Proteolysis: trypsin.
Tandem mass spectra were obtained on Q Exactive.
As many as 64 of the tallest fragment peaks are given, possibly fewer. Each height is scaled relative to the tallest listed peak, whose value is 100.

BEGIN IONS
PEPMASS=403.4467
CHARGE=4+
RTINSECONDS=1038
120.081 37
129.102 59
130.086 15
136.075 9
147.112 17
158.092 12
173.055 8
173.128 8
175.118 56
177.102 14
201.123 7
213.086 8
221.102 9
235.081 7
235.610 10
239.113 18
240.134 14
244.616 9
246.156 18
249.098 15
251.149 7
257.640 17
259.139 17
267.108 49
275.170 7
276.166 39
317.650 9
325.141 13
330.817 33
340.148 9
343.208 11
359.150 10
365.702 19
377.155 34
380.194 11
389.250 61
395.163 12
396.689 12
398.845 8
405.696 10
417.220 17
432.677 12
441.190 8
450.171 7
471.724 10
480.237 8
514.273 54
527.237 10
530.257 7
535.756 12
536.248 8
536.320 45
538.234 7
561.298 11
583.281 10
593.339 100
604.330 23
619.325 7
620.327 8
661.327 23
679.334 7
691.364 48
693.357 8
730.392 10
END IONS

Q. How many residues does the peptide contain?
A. 13 residues in total.

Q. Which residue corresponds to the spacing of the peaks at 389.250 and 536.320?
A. Taking the difference yields 147.070, in agreement with phenylalanine (F), residue mass 147.068.

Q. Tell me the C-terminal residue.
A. R (arginine).

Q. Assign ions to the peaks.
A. 175.118 -> y1, 276.166 -> y2, 389.250 -> y3, 536.320 -> y4, 593.339 -> y5, 730.392 -> y6, 365.702 -> y6^2, 480.237 -> y8^2, 267.108 -> b2, 395.163 -> b3, 441.190 -> b7^2, 340.148 -> b8^3, 538.234 -> b9^2, 158.092 -> y1-NH3, 259.139 -> y2-NH3, 471.724 -> y8-NH3^2, 535.756 -> y9-H2O^2, 536.248 -> y9-NH3^2, 249.098 -> b2-H2O, 377.155 -> b3-H2O, 317.650 -> b5-H2O^2, 432.677 -> b7-NH3^2, 239.113 -> a2, 120.081 -> immonium F

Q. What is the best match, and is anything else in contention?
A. {"HEQKEDNHGFITR": "99%"}

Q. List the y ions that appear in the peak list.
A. y1, y2, y3, y4, y5, y6 and y8.

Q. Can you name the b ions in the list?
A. b2, b3, b7, b8 and b9.

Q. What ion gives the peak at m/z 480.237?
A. Identity of m/z 480.237: y8^2 - the last 8 residues (DNHGFITR), charge 2+.

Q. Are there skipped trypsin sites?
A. Yes, 1; the enzyme did not cut after K4.